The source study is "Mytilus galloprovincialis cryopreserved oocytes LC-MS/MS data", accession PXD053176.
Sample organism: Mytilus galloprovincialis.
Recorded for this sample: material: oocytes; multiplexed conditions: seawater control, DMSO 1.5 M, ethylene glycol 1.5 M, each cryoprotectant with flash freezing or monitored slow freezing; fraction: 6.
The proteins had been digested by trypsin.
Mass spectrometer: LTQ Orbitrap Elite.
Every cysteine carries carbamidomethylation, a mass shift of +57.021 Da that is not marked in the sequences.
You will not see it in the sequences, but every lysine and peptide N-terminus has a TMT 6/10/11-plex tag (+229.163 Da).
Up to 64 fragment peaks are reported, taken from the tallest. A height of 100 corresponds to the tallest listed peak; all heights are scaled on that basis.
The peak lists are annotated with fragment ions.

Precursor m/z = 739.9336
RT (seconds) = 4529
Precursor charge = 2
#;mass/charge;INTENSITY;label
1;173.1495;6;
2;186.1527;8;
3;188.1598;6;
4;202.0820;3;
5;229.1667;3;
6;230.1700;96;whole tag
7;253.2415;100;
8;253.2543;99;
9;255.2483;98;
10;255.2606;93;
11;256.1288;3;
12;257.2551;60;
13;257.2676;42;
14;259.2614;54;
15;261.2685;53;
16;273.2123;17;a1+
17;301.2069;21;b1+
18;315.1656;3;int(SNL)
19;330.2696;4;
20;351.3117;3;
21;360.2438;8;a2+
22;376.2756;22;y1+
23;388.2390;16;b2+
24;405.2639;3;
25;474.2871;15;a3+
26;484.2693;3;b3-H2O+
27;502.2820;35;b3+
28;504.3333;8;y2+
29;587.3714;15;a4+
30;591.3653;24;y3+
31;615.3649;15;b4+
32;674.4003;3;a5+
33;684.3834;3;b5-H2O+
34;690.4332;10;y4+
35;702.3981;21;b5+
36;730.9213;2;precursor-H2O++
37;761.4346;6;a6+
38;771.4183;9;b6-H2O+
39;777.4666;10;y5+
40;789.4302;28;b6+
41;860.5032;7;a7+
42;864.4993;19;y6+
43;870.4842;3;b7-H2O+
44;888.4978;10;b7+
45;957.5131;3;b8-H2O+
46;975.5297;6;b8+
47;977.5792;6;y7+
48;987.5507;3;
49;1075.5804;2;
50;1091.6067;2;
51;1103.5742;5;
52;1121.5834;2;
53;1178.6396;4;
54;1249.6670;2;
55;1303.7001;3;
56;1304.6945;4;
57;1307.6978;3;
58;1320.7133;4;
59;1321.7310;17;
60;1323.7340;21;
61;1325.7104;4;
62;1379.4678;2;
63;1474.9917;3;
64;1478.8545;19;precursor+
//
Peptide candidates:
#1 ASNLSSVSQK	99%
Calculated monoisotopic mass: 1477.8506 Da
Explained intensity: 39%
Neutral mass: 1477.853 Da